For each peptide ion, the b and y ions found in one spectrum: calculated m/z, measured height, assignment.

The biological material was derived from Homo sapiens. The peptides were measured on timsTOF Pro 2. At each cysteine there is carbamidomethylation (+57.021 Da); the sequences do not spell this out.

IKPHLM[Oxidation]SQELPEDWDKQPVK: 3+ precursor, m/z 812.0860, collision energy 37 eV
343.234 (79%) "y3"
471.293 (55%) "y4"
476.258 (66%) "b8²⁺"
476.298 (40%) "b4"
508.264 (62%) "y8²⁺"
540.779 (77%) "b9²⁺"
597.321 (57%) "b10²⁺"
599.388 (50%) "y5"
621.312 (100%) "y10²⁺"
710.369 (65%) "b12²⁺"
714.414 (21%) "y6"
736.417 (83%) "b6"
806.404 (35%) "y13²⁺"
849.920 (33%) "y14²⁺"
900.494 (28%) "y7"
918.435 (61%) "b15²⁺"
923.438 (68%) "y15²⁺"
979.980 (55%) "y16²⁺"
1015.521 (47%) "y8"
1046.512 (61%) "b17²⁺"
1048.510 (55%) "y17²⁺"
1097.036 (74%) "y18²⁺"
1144.573 (33%) "b19²⁺"
1193.635 (16%) "b10"
1241.616 (6%) "y10"

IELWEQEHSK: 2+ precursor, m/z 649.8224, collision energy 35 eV
243.134 (100%) "b2"
356.218 (34%) "b3"
500.246 (38%) "y4"
628.305 (42%) "y5"
671.340 (45%) "b5"
757.348 (48%) "y6"
799.398 (14%) "b6"
943.427 (50%) "y7"
1056.511 (39%) "y8"
1185.553 (36%) "y9"

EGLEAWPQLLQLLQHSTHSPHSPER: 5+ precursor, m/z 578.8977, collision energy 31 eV
300.155 (58%) "b3"
313.156 (100%) "y5²⁺"
401.214 (51%) "y3"
405.199 (70%) "y7²⁺"
429.198 (40%) "b4"
488.246 (38%) "y4"
500.235 (46%) "b5"
567.768 (49%) "y10²⁺"
625.305 (49%) "y5"
636.297 (49%) "y11²⁺"
686.314 (27%) "b6"
700.327 (51%) "y12²⁺"
722.358 (32%) "y6"
756.869 (50%) "y13²⁺"
783.367 (31%) "b7"
809.390 (79%) "y7"
813.411 (65%) "y14²⁺"
877.440 (44%) "y15²⁺"
911.426 (36%) "b8"
946.449 (21%) "y8"
990.524 (21%) "y17²⁺"
1024.510 (44%) "b9"
1047.497 (26%) "y9"
1134.529 (38%) "y10"